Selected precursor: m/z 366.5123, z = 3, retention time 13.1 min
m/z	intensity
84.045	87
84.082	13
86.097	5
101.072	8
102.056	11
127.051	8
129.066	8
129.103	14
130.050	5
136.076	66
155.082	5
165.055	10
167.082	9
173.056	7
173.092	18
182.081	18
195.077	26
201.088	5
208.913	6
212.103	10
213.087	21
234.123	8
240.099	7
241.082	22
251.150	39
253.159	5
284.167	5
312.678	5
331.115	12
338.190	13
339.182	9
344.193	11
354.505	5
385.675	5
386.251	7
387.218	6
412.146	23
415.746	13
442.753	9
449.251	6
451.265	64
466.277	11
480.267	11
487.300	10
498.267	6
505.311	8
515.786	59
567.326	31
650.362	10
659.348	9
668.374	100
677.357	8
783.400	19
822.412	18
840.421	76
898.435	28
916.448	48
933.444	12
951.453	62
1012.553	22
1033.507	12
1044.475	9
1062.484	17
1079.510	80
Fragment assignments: y1 = 182.081; y3 = 466.277; y4 = 567.326; y4++ = 284.167; y5 = 668.374; y6 = 783.400; y7 = 840.421; b8 = 916.448; y3-NH3 = 449.251; y5-H2O = 650.362; y7-H2O = 822.412; y8-H2O = 951.453; b2-H2O = 240.099; b2-NH3 = 241.082; b4-H2O = 412.146; b7-H2O++ = 385.675; b8-H2O = 898.435; a1 = 101.072; internal GD = 173.056; internal TRK = 386.251; internal TTRK = 487.300; E-H2O immonium = 84.045; K-NH3 immonium = 84.082; E immonium = 102.056; Y immonium = 136.076
Best candidate: QEGDTTRKY - 0.99
Precursor mass error: +0.2 ppm
Protein: Nuclear receptor coactivator 2 (NCOA2, Q15596)
Residues: 1455-1463
Measured neutral mass: 1096.515 Da

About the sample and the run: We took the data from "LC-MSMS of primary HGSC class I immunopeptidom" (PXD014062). The origin of the sample is Homo sapiens. Take into account that no protease digestion was applied to these peptides. Instrument | Q Exactive HF.